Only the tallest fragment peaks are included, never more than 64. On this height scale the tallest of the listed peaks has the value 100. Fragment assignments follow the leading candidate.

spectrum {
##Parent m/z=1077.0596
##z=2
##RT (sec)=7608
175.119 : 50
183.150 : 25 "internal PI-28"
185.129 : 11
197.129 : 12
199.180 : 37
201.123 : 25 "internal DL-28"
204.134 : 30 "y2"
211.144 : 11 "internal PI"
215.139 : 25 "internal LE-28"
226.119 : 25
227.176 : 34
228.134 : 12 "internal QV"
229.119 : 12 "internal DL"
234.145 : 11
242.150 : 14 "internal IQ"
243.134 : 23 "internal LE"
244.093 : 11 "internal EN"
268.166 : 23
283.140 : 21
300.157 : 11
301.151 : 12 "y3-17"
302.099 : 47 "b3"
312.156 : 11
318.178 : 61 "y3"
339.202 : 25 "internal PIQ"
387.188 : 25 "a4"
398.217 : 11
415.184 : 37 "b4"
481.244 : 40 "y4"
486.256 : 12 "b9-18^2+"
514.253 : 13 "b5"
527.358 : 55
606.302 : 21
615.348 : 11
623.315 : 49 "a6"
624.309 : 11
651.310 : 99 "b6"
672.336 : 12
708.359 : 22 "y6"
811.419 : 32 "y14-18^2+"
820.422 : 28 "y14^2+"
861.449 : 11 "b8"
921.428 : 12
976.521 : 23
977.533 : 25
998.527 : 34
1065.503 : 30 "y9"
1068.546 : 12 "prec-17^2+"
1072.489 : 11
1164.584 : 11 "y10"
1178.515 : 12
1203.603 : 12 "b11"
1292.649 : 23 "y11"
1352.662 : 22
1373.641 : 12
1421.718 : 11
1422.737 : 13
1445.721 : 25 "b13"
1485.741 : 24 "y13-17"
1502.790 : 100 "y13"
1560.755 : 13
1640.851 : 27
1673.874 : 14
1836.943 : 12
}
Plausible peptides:
- GEDLVHPIQVDLENLYNGK, 99%
Monoisotopic mass: 2152.0800 Da | Explained intensity: 61% | Backbone bonds with an ion: 12 of 18 | Precursor neutral mass: 2152.105 Da | Order not fixed by the main ion series: G1-D3, P7-I8, L12-E13, N14-L15, G18-K19

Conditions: Enzyme: trypsin. Instrument: Q Exactive.